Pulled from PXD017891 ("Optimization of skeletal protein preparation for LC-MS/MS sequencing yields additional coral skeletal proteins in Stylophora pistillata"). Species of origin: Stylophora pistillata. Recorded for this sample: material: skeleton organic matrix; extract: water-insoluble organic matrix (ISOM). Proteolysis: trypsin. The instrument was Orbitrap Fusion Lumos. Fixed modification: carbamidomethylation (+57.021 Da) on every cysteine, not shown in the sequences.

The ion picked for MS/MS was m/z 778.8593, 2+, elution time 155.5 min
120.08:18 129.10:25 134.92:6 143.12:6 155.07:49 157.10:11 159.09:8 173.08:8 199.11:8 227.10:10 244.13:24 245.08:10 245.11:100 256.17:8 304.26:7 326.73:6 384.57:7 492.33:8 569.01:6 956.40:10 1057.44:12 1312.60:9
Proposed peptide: GVVTDDDKYTAFPE
Estimated probability: 60%
Alternatives: -
Neutral mass: 1555.704 Da
Peaks accounted for: 245.11 -> y2, 157.10 -> b2, 256.17 -> b3, 1312.60 -> b12, 227.10 -> y2-H2O, 129.10 -> a2, 244.13 -> internal DK, 120.08 -> F immonium